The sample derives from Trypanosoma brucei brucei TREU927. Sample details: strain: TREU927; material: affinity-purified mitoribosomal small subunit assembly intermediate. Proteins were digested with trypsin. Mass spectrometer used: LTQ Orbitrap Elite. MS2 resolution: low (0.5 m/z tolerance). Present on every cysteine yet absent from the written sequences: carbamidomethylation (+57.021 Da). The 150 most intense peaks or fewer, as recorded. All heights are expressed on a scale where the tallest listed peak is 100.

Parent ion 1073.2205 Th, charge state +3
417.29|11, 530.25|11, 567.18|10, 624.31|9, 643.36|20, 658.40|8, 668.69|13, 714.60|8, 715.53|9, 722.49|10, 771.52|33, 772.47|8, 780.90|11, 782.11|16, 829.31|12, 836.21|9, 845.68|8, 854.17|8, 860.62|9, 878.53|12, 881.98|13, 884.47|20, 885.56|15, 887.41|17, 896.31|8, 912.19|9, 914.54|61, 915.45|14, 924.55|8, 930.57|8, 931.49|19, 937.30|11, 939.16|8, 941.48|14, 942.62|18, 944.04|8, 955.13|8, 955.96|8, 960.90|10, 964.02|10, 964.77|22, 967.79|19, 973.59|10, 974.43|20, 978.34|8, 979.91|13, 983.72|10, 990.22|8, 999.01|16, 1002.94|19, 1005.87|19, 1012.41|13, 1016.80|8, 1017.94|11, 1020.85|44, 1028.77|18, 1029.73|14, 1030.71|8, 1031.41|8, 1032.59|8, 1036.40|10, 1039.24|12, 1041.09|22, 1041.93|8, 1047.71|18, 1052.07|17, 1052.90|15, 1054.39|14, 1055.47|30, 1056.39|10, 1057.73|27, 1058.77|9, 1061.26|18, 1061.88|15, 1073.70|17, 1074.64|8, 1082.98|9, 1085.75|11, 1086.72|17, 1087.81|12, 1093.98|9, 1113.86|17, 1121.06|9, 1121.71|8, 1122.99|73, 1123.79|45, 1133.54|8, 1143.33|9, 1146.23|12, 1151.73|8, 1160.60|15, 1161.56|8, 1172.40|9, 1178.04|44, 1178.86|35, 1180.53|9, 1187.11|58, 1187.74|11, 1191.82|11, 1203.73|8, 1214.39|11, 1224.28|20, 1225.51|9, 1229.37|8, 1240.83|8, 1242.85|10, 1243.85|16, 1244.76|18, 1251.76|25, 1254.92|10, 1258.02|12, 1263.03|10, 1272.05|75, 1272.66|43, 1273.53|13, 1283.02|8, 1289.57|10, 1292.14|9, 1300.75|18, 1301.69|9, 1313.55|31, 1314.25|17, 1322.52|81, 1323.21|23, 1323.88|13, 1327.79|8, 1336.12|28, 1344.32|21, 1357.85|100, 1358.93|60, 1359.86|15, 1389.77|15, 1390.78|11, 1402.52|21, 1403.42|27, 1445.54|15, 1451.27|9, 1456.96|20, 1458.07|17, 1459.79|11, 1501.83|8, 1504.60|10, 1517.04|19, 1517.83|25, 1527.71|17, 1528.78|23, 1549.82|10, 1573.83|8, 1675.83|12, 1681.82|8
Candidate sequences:
- LADNCTGLQGFLVYHAVGGGTGSGLGALLLER via the M+1 peak 40%
- LADN[+0.9840]CTGLQGFLVYHAVGGGTGSGLGALLLER 30%
- LADNCTGLQ[+0.9840]GFLVYHAVGGGTGSGLGALLLER 10%
Explained peaks (top candidate):
y3 417.29
y4 530.25
y6 714.60
y7 771.52
y8 884.47
y9 941.48
y10 1028.77
y11 1085.75
y13 1243.85
y14 1300.75
y15 1357.85
y16 1456.96
y19^2 914.54
y20^2 964.02
y21^2 1020.85
y23^2 1122.99
y24^2 1187.11
y26^2 1272.05
y27^2 1322.52
y28^2 1402.52
y30^2 1517.04
b13 1389.77
b17^2 930.57
b28^2 1344.32
b6-NH3 658.40
b12-H2O 1272.66
y5 or y20^3 643.36
b15^2 or b8 845.68
y7 M+1 772.47
y10 M+1 1029.73
b12-H2O M+1 1273.53
y14 M+1 1301.69
y15 M+1 1358.93
b13 M+1 1390.78
y16 M+1 1458.07